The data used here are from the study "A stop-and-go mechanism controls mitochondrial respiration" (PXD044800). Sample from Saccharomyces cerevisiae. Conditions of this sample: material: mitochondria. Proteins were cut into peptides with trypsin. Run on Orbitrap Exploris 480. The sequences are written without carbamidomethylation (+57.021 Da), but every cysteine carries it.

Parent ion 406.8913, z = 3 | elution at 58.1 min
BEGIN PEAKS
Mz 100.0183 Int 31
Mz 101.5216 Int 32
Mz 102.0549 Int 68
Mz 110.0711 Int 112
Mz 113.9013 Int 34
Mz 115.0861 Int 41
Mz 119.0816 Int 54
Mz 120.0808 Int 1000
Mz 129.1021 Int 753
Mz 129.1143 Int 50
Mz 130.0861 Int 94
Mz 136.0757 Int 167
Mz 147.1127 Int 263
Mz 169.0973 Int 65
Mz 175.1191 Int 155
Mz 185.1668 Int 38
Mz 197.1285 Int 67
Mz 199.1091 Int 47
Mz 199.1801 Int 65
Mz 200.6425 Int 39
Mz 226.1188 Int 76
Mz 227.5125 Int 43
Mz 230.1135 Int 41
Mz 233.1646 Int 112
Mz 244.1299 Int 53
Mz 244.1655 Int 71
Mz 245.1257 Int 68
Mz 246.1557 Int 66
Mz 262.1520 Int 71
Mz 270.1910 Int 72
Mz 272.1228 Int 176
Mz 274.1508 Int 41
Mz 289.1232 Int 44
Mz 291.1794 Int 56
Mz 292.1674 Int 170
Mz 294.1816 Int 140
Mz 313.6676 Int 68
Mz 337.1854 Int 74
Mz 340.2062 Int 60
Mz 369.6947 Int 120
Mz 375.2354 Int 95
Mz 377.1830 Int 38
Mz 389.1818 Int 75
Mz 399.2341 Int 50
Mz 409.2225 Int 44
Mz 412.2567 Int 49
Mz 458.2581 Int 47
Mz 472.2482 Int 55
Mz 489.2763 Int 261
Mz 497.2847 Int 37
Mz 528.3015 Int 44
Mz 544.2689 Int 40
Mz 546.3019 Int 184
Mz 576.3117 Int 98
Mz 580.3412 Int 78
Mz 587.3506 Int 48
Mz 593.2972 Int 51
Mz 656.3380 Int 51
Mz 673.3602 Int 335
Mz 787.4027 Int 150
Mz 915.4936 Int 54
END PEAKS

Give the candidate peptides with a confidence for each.
FGVKNPSNLSR
Conf.: near certain, 99%
Other contenders: n/a

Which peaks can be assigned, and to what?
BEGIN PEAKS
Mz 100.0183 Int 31 [?]
Mz 101.5216 Int 32 [?]
Mz 102.0549 Int 68 [?]
Mz 110.0711 Int 112 [?]
Mz 113.9013 Int 34 [?]
Mz 115.0861 Int 41 [?]
Mz 119.0816 Int 54 [?]
Mz 120.0808 Int 1000 [Imm-F]
Mz 129.1021 Int 753 [?]
Mz 129.1143 Int 50 [Imm-R]
Mz 130.0861 Int 94 [?]
Mz 136.0757 Int 167 [?]
Mz 147.1127 Int 263 [?]
Mz 169.0973 Int 65 [?]
Mz 175.1191 Int 155 [y1]
Mz 185.1668 Int 38 [?]
Mz 197.1285 Int 67 [?]
Mz 199.1091 Int 47 [?]
Mz 199.1801 Int 65 [?]
Mz 200.6425 Int 39 [?]
Mz 226.1188 Int 76 [?]
Mz 227.5125 Int 43 [?]
Mz 230.1135 Int 41 [?]
Mz 233.1646 Int 112 [?]
Mz 244.1299 Int 53 [?]
Mz 244.1655 Int 71 [?]
Mz 245.1257 Int 68 [y2-NH3]
Mz 246.1557 Int 66 [?]
Mz 262.1520 Int 71 [y2]
Mz 270.1910 Int 72 [?]
Mz 272.1228 Int 176 [?]
Mz 274.1508 Int 41 [?]
Mz 289.1232 Int 44 [?]
Mz 291.1794 Int 56 [?]
Mz 292.1674 Int 170 [?]
Mz 294.1816 Int 140 [?]
Mz 313.6676 Int 68 [b6-NH3++]
Mz 337.1854 Int 74 [y6++]
Mz 340.2062 Int 60 [?]
Mz 369.6947 Int 120 [?]
Mz 375.2354 Int 95 [y3]
Mz 377.1830 Int 38 [?]
Mz 389.1818 Int 75 [?]
Mz 399.2341 Int 50 [internal GVKN]
Mz 409.2225 Int 44 [?]
Mz 412.2567 Int 49 [?]
Mz 458.2581 Int 47 [y8++]
Mz 472.2482 Int 55 [y4-NH3]
Mz 489.2763 Int 261 [y4]
Mz 497.2847 Int 37 [?]
Mz 528.3015 Int 44 [b5-H2O]
Mz 544.2689 Int 40 [?]
Mz 546.3019 Int 184 [b5]
Mz 576.3117 Int 98 [y5]
Mz 580.3412 Int 78 [?]
Mz 587.3506 Int 48 [?]
Mz 593.2972 Int 51 [?]
Mz 656.3380 Int 51 [y6-NH3]
Mz 673.3602 Int 335 [y6]
Mz 787.4027 Int 150 [y7]
Mz 915.4936 Int 54 [y8]
END PEAKS

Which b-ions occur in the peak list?
b5.

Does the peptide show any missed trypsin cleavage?
1, C-terminal to K4.

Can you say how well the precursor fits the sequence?
The calculated m/z equals 406.8912; accordingly, the error equals +0.3 ppm.